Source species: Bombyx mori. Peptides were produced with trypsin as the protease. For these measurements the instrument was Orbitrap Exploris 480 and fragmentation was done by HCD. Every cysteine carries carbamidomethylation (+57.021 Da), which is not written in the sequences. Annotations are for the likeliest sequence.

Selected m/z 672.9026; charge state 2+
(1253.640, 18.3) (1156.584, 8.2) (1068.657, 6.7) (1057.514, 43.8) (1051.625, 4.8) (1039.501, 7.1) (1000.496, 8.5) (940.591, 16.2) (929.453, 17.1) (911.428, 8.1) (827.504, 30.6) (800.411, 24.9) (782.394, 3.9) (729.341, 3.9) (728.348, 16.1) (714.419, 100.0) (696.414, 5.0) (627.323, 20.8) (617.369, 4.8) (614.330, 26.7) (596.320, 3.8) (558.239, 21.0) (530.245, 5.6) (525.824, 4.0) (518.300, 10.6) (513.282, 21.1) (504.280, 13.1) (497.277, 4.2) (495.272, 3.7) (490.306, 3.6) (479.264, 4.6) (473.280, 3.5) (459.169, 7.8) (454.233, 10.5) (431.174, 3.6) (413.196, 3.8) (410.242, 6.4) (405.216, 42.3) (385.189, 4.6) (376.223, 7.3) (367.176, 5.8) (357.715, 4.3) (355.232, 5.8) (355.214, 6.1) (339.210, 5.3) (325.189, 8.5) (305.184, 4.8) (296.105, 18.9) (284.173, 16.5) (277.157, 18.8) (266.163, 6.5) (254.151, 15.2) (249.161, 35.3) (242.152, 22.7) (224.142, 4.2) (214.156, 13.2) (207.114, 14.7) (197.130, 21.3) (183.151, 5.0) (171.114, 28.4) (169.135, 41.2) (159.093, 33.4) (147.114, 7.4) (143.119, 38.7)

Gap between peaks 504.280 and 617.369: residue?
A difference of 113.089 is observed; it matches leucine or isoleucine (L/I), residue mass 113.084.

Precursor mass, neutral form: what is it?
1343.791 Da, which is the difference m/z − 1.00728 multiplied by 2.

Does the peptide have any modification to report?
No reportable modification.

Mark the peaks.
147.11 [y(1)], 242.15 [int LGA], 249.16 [a(2)], 277.16 [b(2)], 305.18 [y(3)], 357.72 [y(8)(2+)], 376.22 [y(4)], 405.22 [b(3)], 410.24 [int PLGAA], 490.31 [a(4)], 497.28 [int PLGAAS], 504.28 [y(6)], 518.30 [b(4)], 525.82 [y(11)-H2O(2+)], 617.37 [y(7)], 696.41 [y(8)-H2O], 714.42 [y(8)], 827.50 [y(9)], 940.59 [y(10)], 1051.63 [y(11)-NH3], 1068.66 [y(11)]

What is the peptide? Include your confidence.
YLQIIPLGAASAK, probability 99%

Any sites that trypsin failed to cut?
Count: 0.

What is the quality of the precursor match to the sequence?
Theoretical m/z 672.8979; mass error +7.0 ppm.

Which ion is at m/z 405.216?
m/z 405.216 is identified as b(3), representing the first 3 residues (YLQ), charge 1+.